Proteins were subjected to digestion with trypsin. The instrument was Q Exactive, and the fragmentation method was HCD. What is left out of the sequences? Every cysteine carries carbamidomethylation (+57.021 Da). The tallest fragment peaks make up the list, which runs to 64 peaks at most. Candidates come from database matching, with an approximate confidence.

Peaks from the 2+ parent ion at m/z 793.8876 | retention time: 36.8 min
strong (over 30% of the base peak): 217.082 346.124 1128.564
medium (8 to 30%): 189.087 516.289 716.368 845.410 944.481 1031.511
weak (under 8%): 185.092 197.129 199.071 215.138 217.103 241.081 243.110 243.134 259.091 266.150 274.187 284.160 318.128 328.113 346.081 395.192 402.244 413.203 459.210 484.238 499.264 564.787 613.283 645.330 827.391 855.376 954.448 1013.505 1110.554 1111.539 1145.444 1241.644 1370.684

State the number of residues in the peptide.
14 residues in total.

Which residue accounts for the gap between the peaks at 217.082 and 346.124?
It works out to 129.042, which fits glutamate (E) (residue mass 129.043).

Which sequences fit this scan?
SEELPSVEAENQVR
Conf.: secure

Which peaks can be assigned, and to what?
274.187: y(2) | 402.244: y(3) | 516.289: y(4) | 645.330: y(5) | 716.368: y(6) | 845.410: y(7) | 944.481: y(8) | 1031.511: y(9) | 1128.564: y(10) | 564.787: y(10)++ | 1241.644: y(11) | 1370.684: y(12) | 217.082: b(2) | 346.124: b(3) | 459.210: b(4) | 499.264: y(4)-NH3 | 1013.505: y(9)-H2O | 1110.554: y(10)-H2O | 1111.539: y(10)-NH3 | 199.071: b(2)-H2O | 328.113: b(3)-H2O | 189.087: a(2) | 318.128: a(3) | 185.092: internal PS | 215.138: internal EL-CO | 241.081: internal EE-H2O | 243.110: internal NQ | 243.134: internal EL | 259.091: internal EE | 266.150: internal PSV-H2O | 284.160: internal PSV | 413.203: internal PSVE | 484.238: internal PSVEA | 613.283: internal PSVEAE